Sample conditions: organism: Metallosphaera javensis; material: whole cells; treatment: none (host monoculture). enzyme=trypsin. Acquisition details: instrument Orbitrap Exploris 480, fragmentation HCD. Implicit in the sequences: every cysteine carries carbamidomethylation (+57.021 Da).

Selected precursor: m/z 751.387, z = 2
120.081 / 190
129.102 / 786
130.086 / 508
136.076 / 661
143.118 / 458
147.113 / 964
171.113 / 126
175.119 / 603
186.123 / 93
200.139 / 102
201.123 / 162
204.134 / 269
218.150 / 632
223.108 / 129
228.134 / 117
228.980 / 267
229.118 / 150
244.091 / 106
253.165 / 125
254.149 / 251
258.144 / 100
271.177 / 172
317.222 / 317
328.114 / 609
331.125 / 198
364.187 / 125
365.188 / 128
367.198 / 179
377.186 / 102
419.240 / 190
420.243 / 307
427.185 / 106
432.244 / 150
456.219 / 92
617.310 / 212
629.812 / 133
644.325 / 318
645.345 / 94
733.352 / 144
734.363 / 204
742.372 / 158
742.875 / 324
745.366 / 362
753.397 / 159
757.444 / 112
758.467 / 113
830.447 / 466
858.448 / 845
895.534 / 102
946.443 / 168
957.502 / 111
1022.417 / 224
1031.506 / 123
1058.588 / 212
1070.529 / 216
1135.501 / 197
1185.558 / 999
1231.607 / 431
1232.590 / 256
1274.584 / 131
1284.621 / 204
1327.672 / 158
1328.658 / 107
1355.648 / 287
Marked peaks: 1185.56 b10 | 147.11 y1 | 858.45 b7 | 129.10 y1-H2O | 218.15 y2 | 328.11 int(PDD) | 130.09 y1-NH3 | 143.12 int(VA-CO) | 745.37 b6 | 742.88 prec-NH3²⁺ | 644.33 y6 | 317.22 y3 | 1355.65 b12 | 1232.59 y11 | 1070.53 b9 | 617.31 b5 | 1284.62 b11 | 201.12 y2-NH3 | 742.37 prec-H2O²⁺ | 1327.67 y12-H2O | 432.24 y4 | 171.11 int(VA) | 253.17 b2-NH3 | 364.19 b6-H2O²⁺ | 427.19 int(PDDV) | 200.14 y2-H2O
Best match: RISMEQLPDDVAK
Confidence: very strong, 99%
Formula: C63H108N18O22S; Theoretical neutral mass: 1500.7606 Da; Backbone bonds with an ion: 8 of 12; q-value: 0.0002; Measured neutral mass: 1500.759 Da; Order not shown by the fragments: R1-I2, S3-E5, P8-D9